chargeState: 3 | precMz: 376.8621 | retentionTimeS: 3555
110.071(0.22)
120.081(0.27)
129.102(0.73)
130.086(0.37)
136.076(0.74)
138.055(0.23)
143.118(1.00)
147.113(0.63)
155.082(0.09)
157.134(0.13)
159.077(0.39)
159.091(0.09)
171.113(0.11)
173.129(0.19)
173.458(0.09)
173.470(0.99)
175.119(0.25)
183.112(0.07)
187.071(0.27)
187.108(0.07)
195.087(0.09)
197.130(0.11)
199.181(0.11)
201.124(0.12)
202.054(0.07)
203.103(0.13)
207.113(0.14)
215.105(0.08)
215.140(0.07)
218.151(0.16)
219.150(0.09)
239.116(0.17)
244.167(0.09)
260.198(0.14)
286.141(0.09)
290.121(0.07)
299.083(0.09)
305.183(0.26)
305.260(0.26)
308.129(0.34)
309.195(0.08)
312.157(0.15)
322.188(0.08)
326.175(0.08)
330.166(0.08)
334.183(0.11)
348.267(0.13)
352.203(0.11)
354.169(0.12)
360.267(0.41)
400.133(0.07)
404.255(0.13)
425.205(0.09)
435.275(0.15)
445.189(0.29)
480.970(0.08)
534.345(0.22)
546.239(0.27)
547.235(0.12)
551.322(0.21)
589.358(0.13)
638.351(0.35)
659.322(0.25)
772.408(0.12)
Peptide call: AVDALLTHC(+58.01)K, 0.99
Calculated monoisotopic mass: 1127.5645 Da; Precursor error: -0.0 ppm; Intensity explained: 35%; Cleavages seen: 8 of 9; Order not fixed by the main ion series: A1-V2
Assignments: a2+ = 143.118, y1-H2O+ = 129.102, y1+ = 147.113, y1-NH3+ = 130.086, y2+ = 308.129, y3+ = 445.189, y4+ = 546.239, y5+ = 659.322, H immonium = 110.071, y6+ = 772.408, b2+ = 171.113, internal LTH = 352.203, b3+ = 286.141, y5++ = 330.166, internal THC(+58.01) = 400.133, y2-H2O+ = 290.121

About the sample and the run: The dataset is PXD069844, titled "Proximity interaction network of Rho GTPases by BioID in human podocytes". The sample originates from Homo sapiens. Recorded for this sample: material: immortalized podocytes, streptavidin pulldown; treatment: BioID bait Cdc42; genotype: wild type. Digest: trypsin. The spectra were recorded on Orbitrap Fusion.